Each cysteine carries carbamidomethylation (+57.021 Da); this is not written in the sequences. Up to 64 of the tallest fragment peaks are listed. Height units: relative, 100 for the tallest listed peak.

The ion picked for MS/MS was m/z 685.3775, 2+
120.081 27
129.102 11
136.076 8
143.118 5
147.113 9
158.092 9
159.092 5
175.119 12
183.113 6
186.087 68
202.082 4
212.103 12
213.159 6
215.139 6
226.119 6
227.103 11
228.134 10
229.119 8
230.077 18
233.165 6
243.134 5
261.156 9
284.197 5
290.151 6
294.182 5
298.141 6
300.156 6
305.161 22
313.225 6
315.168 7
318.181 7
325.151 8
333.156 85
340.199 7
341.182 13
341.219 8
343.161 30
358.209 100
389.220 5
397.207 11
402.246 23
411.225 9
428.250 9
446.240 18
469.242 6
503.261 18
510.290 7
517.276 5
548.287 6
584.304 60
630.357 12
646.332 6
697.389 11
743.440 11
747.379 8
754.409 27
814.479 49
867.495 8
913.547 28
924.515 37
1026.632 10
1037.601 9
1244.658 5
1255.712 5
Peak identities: 147.113 (y1+ +K), 261.156 (y2+ +N), 358.209 (y3+ +P), 584.304 (y5+ +PE), 697.389 (y6+ +L), 754.409 (y7+ +G), 867.495 (y8+ +I), 924.515 (y9+ +G), 1037.601 (y10+ +I), 1255.712 (y12+ +AF), 186.087 (b2+ +(carb)-AA), 333.156 (b3+ +F), 446.240 (b4+ +I), 503.261 (b5+ +G), 129.102 (y1-H2O+), 340.199 (y3-H2O+), 341.182 (y3-NH3+), 469.242 (y4-H2O+), 158.092 (a2+), 305.161 (a3+), 212.103 (int PN), 227.103 (int PE), 228.134 (int GIG), 284.197 (int IGI), 318.181 (int FIG), 341.219 (int IGIG), 389.220 (int AFIG), 397.207 (int GLPE), 120.081 (immonium F)
Putative peptide: (carb)-AAFIGIGLPEPNK
Confidence: near certain
Mods: carbamylation on the N-terminus | Error: +0.2 ppm | Matched intensity: 64% | Bond coverage: 11 of 12 | Protein: Dihydropyrimidine dehydrogenase [NADP(+)] (DPYD, Q12882) | Organism: Homo sapiens | Observed mass: 1368.740 Da | Residues the ladder does not order: P9-E10

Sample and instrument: The analysed material came from Homo sapiens. Sample conditions: clinical group: histologically normal; time: adult; material: monocytes; extract: basic reversed-phase peptide fractionation; method: basic reversed-phase fractionation, LTQ Orbitrap Elite; fraction: 03. Digestion enzyme: trypsin. Fragmented by HCD.